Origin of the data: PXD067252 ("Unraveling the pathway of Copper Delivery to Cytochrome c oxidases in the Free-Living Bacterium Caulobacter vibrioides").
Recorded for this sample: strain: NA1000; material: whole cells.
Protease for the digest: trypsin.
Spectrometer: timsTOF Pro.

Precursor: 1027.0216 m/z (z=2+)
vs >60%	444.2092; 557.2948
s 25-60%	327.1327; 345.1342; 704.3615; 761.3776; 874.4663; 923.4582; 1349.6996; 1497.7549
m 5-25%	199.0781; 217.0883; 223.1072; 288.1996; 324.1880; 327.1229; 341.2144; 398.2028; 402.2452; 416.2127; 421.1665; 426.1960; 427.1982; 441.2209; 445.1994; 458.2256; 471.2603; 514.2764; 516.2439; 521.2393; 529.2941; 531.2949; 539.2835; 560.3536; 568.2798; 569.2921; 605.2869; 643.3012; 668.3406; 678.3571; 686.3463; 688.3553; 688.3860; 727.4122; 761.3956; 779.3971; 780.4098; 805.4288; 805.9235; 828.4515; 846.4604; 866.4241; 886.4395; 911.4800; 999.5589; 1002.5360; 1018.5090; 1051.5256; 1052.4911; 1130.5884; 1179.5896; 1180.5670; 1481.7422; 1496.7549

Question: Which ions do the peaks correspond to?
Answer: y2+ 288.1996, b3-H2O+ 327.1327, b3+ 345.1342, y3+ 402.2452, a4+ 416.2127, b4-H2O+ 426.1960, b4+ 444.2092, y4+ 531.2949, b5-H2O+ 539.2835, b5+ 557.2948, y5+ 678.3571, b6-H2O+ 686.3463, b6+ 704.3615, b7+ 761.3776, y6-H2O+ 761.3956, y6+ 779.3971, y14++ 805.4288, y7+ 866.4241, b8+ 874.4663, y8+ 923.4582, b9+ 1002.5360, precursor-NH3++ 1018.5090, y9+ 1051.5256, b10+ 1130.5884, y10+ 1179.5896, y12+ 1349.6996, y13+ 1496.7549, y13+ iso1 1497.7549

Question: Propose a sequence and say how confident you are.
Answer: {"DTQVLFGIQQGSTFENLR": "very high, 99%"}